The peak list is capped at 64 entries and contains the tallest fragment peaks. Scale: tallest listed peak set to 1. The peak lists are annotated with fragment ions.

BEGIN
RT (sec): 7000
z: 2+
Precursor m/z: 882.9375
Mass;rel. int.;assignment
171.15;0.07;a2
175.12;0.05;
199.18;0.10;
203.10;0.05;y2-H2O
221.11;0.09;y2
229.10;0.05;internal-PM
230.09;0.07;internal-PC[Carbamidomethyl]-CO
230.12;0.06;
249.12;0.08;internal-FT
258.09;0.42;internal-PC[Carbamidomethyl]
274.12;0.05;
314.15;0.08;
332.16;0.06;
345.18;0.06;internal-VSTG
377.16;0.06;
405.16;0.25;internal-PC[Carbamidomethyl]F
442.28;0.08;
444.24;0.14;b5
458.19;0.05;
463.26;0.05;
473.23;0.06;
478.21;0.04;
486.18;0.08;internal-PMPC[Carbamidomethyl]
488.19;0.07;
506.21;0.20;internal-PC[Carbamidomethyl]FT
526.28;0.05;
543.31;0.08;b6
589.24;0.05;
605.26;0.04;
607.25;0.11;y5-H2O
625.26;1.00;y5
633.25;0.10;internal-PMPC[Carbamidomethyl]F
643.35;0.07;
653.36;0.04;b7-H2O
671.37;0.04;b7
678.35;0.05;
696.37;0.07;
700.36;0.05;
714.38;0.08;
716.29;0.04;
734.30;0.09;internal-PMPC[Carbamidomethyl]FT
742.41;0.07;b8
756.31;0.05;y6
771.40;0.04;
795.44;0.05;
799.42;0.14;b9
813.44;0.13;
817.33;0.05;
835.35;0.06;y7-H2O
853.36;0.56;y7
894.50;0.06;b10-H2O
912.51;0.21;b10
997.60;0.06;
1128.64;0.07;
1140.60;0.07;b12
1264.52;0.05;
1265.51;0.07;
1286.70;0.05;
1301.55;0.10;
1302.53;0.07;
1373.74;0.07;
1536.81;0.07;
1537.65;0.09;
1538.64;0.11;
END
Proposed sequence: VVSTGVQAGIPMPC[Carbamidomethyl]FTT, 99%
Chemical formula: C77H125N19O24S2; Theoretical neutral mass: 1763.8586 Da; Precursor error: +1.0 ppm; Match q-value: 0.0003; Precursor neutral mass: 1763.860 Da; Stretches of unproven order: V1-G5, P13-F15

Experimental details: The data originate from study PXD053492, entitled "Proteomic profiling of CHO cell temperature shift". Sample organism: Cricetulus griseus. Experimental condition: strain: CHO-K1 (monoclonal antibody producing); material: cells; medium: SFM-II; treatment: temperature shift to 31 °C. Protease for the digest: trypsin. Data were collected with HCD fragmentation on Orbitrap Eclipse.